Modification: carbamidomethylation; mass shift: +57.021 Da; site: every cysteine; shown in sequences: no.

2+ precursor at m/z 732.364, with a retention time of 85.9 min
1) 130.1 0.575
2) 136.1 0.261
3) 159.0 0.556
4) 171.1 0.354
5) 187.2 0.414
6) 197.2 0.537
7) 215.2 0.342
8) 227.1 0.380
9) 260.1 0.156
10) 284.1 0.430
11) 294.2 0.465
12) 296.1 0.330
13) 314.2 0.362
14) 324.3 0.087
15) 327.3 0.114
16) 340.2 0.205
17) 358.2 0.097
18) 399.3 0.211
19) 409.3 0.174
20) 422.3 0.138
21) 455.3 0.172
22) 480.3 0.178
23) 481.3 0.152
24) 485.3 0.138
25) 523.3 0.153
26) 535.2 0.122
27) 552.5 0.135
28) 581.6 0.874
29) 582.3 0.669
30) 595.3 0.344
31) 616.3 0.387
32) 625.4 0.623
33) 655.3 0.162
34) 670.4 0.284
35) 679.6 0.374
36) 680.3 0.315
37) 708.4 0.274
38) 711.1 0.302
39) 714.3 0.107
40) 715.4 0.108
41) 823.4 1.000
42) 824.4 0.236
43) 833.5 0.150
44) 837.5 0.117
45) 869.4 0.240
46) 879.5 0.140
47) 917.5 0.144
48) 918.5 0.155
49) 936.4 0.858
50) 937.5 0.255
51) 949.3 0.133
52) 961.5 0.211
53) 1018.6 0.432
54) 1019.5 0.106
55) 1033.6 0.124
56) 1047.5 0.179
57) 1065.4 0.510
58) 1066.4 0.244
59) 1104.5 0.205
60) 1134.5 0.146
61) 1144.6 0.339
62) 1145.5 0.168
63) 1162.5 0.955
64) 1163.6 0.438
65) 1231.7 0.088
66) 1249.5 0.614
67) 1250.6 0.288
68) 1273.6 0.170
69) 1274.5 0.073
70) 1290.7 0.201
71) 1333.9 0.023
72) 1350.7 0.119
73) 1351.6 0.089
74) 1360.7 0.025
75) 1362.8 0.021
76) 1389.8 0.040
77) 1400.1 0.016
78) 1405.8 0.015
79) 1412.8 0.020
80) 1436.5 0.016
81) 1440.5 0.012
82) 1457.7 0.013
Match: LTSPEIDIDADFK
Probability correct: 99%
Modifications: none | Formula: C65H102N14O24 | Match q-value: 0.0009 | Protein: Titin isoform X1 (ttn.2, A0AC58GHF7) | Protein positions: 27047-27059 | Protein's organism: Danio rerio | Neutral mass: 1462.713 Da | Residues whose order the peaks leave open: F12-K13
Labelled peaks:
y2 +FK	294.2
y3 +D	409.3
y4 +A	480.3
y5 +D	595.3
y6 +I	708.4
y7 +D	823.4
y8 +I	936.4
y9 +E	1065.4
y10 +P	1162.5
y10^2+	581.6
y11 +S	1249.5
y11^2+	625.4
y12 +T	1350.7
b2 +LT	215.2
b4 +SP	399.3
b8	869.4
y1-NH3	130.1
y8-H2O	918.5
y9-H2O	1047.5
b2-H2O	197.2
b3-H2O	284.1
a2	187.2
y7 M+1	824.4
y8 M+1	937.5
y9 M+1	1066.4
y10 M+1	1163.6
y11 M+1	1250.6
y12 M+1	1351.6

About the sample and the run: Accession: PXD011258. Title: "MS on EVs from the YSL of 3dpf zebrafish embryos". The sample was sourced from Danio rerio. Embryos dissociated with collagenase I; exosomes isolated from supernatant by ultracentrifugation; GFP-trap enrichment; nanoLC C18 100 min gradient on Orbitrap Fusion, HCD with ion trap MS2. Sample conditions: material: extracellular vesicles. The protease used was trypsin. MS instrument: LTQ Orbitrap | fragmentation: HCD. Fragments were measured at unit resolution, so match them within 0.5 m/z.